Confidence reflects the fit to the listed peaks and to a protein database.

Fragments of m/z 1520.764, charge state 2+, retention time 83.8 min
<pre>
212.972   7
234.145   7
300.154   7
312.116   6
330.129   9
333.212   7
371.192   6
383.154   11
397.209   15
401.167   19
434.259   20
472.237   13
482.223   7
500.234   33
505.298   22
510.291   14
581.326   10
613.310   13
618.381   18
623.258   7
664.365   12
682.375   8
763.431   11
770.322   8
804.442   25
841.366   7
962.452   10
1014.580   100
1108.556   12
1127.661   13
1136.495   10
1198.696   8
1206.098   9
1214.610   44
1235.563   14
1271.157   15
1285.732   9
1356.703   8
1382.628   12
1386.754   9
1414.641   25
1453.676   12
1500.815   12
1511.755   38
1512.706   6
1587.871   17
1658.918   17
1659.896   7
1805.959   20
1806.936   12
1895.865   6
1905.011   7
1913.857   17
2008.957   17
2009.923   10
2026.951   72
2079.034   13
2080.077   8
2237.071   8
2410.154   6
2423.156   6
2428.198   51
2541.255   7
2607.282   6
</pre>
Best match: EAEAVIPDHC(pam)VFASNTSALPIGEIATVSK (99%)
Theoretical neutral mass: 3039.5223 Da | Intensity explained: 86% | Cleavages seen: 21 of 28 | Order taken from the database: E1-E3, P7-D8, N15-T16, P20-I21, G22-E23, S28-K29
Labelled peaks:
1014.580 → y10
2026.951 → b19
2428.198 → y23
1214.610 → y23^2+
1511.755 → parent-H2O^2+
500.234 → b5
804.442 → y8
505.298 → y5
434.259 → y4
1805.959 → y18
401.167 → b4
618.381 → y6
2008.957 → b19-H2O
1587.871 → y16
1913.857 → b18
1658.918 → y17
397.209 → int PIGE
1271.157 → y24^2+
1235.563 → b11
510.291 → int PIGEI
613.310 → b6
472.237 → a5
1127.661 → y11
1108.556 → y21^2+
1500.815 → y15
1382.628 → b12
1453.676 → b13
383.154 → b4-H2O
962.452 → b9
581.326 → int PIGEIA
1136.495 → b10
2009.923 → b19-NH3
1285.732 → y13
1206.098 → y23-NH3^2+
330.129 → b3
770.322 → int PDHC(pam)VF
1198.696 → y12
2237.071 → b21
623.258 → int PDHC(pam)V
1905.011 → y19
234.145 → y2
482.223 → b5-H2O
2541.255 → y24
333.212 → y3
300.154 → int EAV
2423.156 → b23
1895.865 → b18-H2O
371.192 → int AEAV
312.116 → b3-H2O
2607.282 → b25

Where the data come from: The sample originates from Bos taurus. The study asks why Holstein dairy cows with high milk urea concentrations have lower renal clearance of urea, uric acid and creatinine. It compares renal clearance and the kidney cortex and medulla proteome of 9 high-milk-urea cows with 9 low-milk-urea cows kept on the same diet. Sample conditions: strain: German Holstein; material: kidney cortex and medulla; medium: total mixed ration, 15% crude protein. The digestion used trypsin. The instrument used was Q Exactive HF.